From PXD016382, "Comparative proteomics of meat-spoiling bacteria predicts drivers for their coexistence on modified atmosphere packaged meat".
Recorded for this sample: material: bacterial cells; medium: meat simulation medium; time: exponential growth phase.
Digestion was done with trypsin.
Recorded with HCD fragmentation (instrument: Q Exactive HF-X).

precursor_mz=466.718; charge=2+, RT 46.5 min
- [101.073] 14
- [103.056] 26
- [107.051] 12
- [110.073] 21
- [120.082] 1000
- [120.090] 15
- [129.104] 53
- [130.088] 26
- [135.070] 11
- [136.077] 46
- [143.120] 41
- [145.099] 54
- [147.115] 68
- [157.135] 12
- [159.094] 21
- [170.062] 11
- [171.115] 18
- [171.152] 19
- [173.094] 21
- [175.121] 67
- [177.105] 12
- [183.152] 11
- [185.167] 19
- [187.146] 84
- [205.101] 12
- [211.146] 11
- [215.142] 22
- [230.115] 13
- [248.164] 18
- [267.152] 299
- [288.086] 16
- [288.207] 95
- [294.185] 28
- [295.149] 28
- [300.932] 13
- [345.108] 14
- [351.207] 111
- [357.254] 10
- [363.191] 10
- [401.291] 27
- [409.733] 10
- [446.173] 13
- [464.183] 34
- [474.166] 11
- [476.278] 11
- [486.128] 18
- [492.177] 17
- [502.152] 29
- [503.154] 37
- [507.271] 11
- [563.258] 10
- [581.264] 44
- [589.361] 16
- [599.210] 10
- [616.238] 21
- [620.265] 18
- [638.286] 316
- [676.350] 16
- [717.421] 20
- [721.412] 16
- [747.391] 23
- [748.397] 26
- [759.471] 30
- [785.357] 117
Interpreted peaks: {"147.115": "y1 +K", "294.185": "y2 +F", "351.207": "y3 +G", "581.264": "y5 +N[Deamidated]D", "638.286": "y6 +G", "785.357": "y7 +F", "295.149": "b2 +FF", "129.104": "y1-H2O", "130.088": "y1-NH3", "563.258": "y5-H2O", "267.152": "a2", "177.105": "internal-FG-CO", "205.101": "internal-FG", "288.086": "internal-GN[Deamidated]D", "345.108": "internal-GN[Deamidated]DG", "120.082": "immonium F"}
Putative peptide: FFGN[Deamidated]DGFK
Chance of being right: 98%
Formula: C45H57N9O13
Calculated monoisotopic mass: 931.4076 Da
Cleavages seen: 6 of 7
Neutral mass: 931.421 Da